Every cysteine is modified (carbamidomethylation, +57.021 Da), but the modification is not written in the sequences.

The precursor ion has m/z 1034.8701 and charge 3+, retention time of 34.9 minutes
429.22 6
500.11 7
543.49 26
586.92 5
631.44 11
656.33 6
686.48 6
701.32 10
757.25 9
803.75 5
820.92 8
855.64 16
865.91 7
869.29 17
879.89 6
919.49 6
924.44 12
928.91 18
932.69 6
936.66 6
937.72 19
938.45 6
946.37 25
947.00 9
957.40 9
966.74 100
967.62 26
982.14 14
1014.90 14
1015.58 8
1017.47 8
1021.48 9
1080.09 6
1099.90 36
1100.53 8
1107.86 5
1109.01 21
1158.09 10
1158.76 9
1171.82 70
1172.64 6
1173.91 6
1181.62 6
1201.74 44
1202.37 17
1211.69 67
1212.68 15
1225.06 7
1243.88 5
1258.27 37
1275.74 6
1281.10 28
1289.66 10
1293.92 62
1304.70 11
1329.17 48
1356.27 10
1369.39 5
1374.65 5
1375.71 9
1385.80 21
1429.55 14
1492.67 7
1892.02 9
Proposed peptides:
1. ANM[+15.9949]IAAISVQRPGTQSSYPTLDELPAEVK 0.99
Mods: oxidation on M3 | Calculated mass: 3101.5703 Da | Bond coverage: 11 of 28 | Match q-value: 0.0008 | From protein: Ribokinase (Tb11.03.0090, Q387E8) | Position in protein: 301-329 | Measured neutral mass: 3101.588 Da
Peak labels:
| m/z | ion |
|---|---|
| 543.49 | y5 |
| 701.32 | b7 |
| 924.44 | y26(3+) |
| 937.72 | b18-18(2+) |
| 946.37 | b18(2+) |
| 966.74 | y18(2+) |
| 1015.58 | b10 |
| 1099.90 | y20-18(2+) |
| 1109.01 | y20(2+) |
| 1158.09 | y21(2+) |
| 1171.82 | b11 |
| 1172.64 | b11 13C |
| 1201.74 | y22(2+) |
| 1211.69 | y11 |
| 1212.68 | y11 13C |
| 1258.27 | y23(2+) |
| 1281.10 | b24(2+) |
| 1293.92 | y24(2+) |
| 1329.17 | b25(2+) or y25(2+) |
| 1385.80 | y26(2+) |
| 1429.55 | b27(2+) |
| 1892.02 | b18 |

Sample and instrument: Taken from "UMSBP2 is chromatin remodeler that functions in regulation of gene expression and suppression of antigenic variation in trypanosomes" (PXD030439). The sample analysed here came from Trypanosoma brucei. Experimental condition: material: cell lysate; treatment: affinity pull-down with TbUMSBP2 bait; extract: high-salt eluate, SDS-PAGE gel band, tryptic digest. Digest: trypsin. Setup: LTQ Orbitrap, CID. MS2 resolution: low (0.5 m/z tolerance).